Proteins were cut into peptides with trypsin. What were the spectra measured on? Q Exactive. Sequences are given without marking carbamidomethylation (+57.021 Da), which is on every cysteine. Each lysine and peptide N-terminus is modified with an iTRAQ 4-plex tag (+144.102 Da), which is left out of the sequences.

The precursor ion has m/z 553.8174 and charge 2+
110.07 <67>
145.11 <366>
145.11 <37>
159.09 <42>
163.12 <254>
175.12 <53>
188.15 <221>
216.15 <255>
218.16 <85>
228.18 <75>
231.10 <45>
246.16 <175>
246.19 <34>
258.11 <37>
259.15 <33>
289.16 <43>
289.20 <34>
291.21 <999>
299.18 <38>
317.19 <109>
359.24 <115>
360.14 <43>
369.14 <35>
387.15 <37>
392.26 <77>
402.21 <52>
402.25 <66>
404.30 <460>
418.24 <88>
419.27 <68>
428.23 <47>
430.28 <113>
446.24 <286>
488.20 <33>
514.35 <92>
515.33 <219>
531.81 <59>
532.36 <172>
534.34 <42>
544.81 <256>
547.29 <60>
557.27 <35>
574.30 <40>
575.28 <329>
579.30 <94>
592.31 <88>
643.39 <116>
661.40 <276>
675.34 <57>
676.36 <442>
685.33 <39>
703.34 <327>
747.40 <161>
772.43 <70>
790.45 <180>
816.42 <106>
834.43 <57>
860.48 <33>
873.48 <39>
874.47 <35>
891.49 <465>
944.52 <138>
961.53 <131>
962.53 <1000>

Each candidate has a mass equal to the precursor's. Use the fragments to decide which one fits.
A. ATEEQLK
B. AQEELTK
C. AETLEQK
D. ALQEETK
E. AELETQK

A, peptide ATEEQLK. Matching the b and y ions to the spectrum gives 12 for A, 5 for B, 7 for C, 5 for D and 5 for E.

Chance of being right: 0.99
Ions assigned: 145.11 -> cleaved tag; 188.15 -> a1; 216.15 -> b1; 231.10 -> int TE; 258.11 -> int EQ; 289.20 -> a2; 291.21 -> y1; 299.18 -> b2-H2O; 317.19 -> b2; 360.14 -> int TEE; 369.14 -> int EEQ-H2O; 387.15 -> int EEQ; 404.30 -> y2; 418.24 -> a3; 428.23 -> b3-H2O; 446.24 -> b3; 488.20 -> int TEEQ; 514.35 -> y3-H2O; 515.33 -> y3-NH3; 532.36 -> y3; 544.81 -> precursor-H2O^2; 547.29 -> a4; 557.27 -> b4-H2O; 575.28 -> b4; 643.39 -> y4-H2O; 661.40 -> y4; 675.34 -> a5; 685.33 -> b5-H2O; 703.34 -> b5; 772.43 -> y5-H2O; 790.45 -> y5; 816.42 -> b6; 873.48 -> y6-H2O; 874.47 -> y6-NH3; 891.49 -> y6